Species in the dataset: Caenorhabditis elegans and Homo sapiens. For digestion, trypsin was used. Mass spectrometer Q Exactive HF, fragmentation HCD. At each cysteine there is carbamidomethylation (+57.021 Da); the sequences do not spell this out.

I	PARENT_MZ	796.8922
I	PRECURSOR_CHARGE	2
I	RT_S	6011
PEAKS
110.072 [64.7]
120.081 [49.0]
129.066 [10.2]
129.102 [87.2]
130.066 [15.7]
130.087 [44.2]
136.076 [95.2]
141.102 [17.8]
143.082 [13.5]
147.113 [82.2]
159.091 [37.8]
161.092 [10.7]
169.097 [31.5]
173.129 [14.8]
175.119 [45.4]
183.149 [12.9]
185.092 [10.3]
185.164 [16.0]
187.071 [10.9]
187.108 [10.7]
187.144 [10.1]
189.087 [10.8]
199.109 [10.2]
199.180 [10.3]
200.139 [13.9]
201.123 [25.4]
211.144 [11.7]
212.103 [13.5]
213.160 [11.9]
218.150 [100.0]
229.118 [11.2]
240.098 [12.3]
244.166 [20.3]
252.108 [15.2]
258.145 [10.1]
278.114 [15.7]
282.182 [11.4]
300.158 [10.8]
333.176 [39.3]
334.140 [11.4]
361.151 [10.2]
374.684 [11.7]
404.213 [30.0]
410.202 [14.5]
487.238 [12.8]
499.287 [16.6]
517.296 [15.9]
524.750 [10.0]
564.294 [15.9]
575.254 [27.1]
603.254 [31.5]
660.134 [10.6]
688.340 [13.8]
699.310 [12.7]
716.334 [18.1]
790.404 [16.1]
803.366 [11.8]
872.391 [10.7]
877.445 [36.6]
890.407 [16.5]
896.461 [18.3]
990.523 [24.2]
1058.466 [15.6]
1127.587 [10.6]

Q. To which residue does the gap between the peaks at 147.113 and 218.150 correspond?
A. The gap amounts to 71.037; the matching residue is alanine (A) at residue mass 71.037.

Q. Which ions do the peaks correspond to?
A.
| m/z | ion |
|---|---|
| 110.07 | immonium H |
| 129.10 | y1-H2O |
| 130.09 | y1-NH3 |
| 136.08 | immonium Y |
| 147.11 | y1 |
| 159.09 | immonium W |
| 161.09 | a2 |
| 187.07 | internal-AD |
| 189.09 | b2 |
| 200.14 | y2-H2O |
| 201.12 | y2-NH3 |
| 218.15 | y2 |
| 252.11 | internal-NH |
| 278.11 | internal-YN |
| 333.18 | y3 |
| 334.14 | b3-H2O |
| 361.15 | internal-SSW |
| 404.21 | y4 |
| 499.29 | y5-H2O |
| 517.30 | y5 |
| 564.29 | y10(2+) |
| 575.25 | a5 |
| 603.25 | b5 |
| 688.34 | a6 |
| 699.31 | b6-NH3 |
| 716.33 | b6 |
| 790.40 | y7 |
| 803.37 | b7 |
| 872.39 | b8-H2O |
| 877.45 | y8 |
| 890.41 | b8 |
| 990.52 | y9 |
| 1058.47 | b9-H2O |
| 1127.59 | y10 |

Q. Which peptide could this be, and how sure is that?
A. STYNHLSSWLADAK (prob. 99%)